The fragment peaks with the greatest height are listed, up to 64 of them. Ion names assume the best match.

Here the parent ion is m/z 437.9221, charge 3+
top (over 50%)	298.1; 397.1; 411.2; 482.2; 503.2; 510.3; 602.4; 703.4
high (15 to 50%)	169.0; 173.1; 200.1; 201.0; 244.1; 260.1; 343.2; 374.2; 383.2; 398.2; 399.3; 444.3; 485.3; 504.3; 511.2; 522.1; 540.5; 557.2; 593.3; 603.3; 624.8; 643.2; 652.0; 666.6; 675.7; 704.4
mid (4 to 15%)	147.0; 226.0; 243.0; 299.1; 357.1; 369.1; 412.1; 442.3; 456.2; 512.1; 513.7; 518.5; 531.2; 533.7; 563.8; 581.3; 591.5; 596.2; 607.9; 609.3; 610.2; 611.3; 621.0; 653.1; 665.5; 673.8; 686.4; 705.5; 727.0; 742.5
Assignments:
- y6, 703.4
- b5, 510.3
- b4, 397.1
- y5, 602.4
- y4, 503.2
- y5 isotope, 603.3
- y6 isotope, 704.4
- y3, 374.2
- b4 isotope, 398.2
- b5 isotope, 511.2
- y4 isotope, 504.3
- y2, 260.1
- a4, 369.1
- b6, 609.3
- y1, 147.0
Putative peptide: VPAEIVTVENIK (99%)
Molecular formula: C59H102N14O19
Monoisotopic mass: 1310.7446 Da
Error: -0.1 ppm
Protein match: Basic membrane protein (HMPREF0389_01008, D6GQN3)
Protein positions: 359-370
Taxon: Filifactor alocis
Observed mass: 1310.744 Da

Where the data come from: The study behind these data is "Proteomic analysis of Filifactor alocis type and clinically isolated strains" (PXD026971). The sample was prepared from Filifactor alocis. Sample details: material: cells; medium: fastidious anaerobe agar; time: 3 days; extract: tryptic digest (PreOmics iST). The proteins were cleaved with trypsin. The instrument in this experiment was Orbitrap Fusion; ions were fragmented by HCD. Low-resolution MS/MS; allow 0.5 m/z on fragment masses.